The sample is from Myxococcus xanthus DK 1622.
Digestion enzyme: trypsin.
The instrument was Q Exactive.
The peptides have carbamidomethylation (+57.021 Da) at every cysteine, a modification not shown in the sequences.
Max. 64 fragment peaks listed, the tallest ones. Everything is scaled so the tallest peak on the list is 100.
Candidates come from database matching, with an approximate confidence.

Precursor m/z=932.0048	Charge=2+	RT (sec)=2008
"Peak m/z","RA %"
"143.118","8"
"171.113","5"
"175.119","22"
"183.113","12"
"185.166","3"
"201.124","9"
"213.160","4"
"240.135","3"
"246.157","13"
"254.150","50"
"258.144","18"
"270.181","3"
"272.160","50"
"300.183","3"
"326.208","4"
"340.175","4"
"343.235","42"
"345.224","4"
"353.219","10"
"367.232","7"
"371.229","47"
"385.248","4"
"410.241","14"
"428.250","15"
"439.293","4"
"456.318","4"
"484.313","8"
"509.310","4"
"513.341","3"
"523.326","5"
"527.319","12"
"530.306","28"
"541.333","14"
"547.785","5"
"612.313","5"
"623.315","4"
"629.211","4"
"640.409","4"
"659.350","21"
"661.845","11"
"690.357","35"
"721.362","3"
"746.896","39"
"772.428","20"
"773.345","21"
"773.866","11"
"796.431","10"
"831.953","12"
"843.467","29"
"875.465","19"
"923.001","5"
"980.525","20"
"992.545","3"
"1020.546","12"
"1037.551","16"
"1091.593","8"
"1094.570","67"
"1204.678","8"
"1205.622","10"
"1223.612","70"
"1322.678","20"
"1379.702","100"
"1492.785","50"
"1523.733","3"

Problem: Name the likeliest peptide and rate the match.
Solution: LSAVLGVEGGHAIEGQVAR
Est. probability: 99%

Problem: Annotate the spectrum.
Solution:
175.119  y1
246.157  y2
345.224  y3
530.306  y5
659.350  y6
772.428  y7
843.467  y8
980.525  y9
1037.551  y10
1094.570  y11
547.785  y11^2+
1223.612  y12
612.313  y12^2+
1322.678  y13
661.845  y13^2+
1379.702  y14
690.357  y14^2+
1492.785  y15
746.896  y15^2+
796.431  y16^2+
831.953  y17^2+
875.465  y18^2+
201.124  b2
272.160  b3
371.229  b4
484.313  b5
541.333  b6
640.409  b7
1020.546  b11
1091.593  b12
1204.678  b13
183.113  b2-18
254.150  b3-18
353.219  b4-18
523.326  b6-18
343.235  a4
456.318  a5
513.341  a6
923.001  p-18^2+
143.118  int(AV-28)
171.113  int(AV)
185.166  int(VL-28)
213.160  int(VL)
240.135  int(SAV-18)
258.144  int(SAV)
270.181  int(VLG)